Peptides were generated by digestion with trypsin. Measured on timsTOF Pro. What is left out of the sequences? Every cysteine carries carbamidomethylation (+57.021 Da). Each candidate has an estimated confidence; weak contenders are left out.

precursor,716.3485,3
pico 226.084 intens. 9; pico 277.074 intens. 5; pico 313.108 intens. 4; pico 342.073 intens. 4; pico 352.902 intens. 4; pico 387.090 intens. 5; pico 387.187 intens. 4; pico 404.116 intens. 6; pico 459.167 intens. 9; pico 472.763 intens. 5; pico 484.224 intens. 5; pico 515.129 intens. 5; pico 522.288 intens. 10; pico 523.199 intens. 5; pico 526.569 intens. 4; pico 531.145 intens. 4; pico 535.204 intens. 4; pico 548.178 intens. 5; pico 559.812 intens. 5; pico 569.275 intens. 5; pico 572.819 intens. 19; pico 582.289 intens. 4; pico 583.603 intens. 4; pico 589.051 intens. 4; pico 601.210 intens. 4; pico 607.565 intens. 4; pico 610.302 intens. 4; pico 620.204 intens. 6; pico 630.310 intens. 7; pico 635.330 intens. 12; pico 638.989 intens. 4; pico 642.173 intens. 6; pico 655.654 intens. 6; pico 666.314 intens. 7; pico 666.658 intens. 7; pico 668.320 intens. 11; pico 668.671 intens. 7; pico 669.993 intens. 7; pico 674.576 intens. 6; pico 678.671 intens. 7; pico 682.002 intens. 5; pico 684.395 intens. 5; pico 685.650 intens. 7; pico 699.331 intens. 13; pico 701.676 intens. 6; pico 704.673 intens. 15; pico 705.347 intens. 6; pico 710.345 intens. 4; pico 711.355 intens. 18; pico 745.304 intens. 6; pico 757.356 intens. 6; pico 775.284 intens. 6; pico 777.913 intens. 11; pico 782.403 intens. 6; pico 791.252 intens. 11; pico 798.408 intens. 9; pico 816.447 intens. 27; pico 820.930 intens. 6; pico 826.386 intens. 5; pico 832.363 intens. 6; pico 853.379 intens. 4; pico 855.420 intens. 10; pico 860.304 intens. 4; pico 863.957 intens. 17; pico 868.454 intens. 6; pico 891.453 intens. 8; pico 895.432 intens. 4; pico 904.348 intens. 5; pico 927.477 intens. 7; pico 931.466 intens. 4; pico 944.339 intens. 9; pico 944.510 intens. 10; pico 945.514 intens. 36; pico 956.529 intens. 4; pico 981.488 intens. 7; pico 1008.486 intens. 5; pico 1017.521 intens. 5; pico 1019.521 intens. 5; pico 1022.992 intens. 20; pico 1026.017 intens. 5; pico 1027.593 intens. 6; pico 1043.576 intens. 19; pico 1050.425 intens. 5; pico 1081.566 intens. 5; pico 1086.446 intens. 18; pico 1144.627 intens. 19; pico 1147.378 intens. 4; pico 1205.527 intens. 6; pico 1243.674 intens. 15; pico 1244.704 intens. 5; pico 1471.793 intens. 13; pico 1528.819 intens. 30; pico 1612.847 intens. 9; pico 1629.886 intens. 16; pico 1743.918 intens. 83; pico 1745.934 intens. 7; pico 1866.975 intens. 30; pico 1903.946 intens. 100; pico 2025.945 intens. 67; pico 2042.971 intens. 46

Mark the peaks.
816.45 y7
944.51 y8
472.76 y8++
1043.58 y9
522.29 y9++
1144.63 y10
572.82 y10++
1243.67 y11
1471.79 y13
1528.82 y14
1629.89 y15
1743.92 y16
1903.95 y17
404.12 b3
791.25 b7
904.35 b8
927.48 y8-NH3
1612.85 y15-NH3
863.96 y16-NH3++
1008.49 y18-NH3++
226.08 b2-H2O
387.09 b3-NH3
601.21 b5-H2O
1086.45 b10-H2O
710.35 p-H2O+++
387.19 TGDL internal

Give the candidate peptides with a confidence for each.
NECNTGDLVTVQETRPVSK (99%)

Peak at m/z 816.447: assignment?
m/z 816.447 is y7: the last 7 residues (ETRPVSK), charge 1+.

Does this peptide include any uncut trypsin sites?
Zero.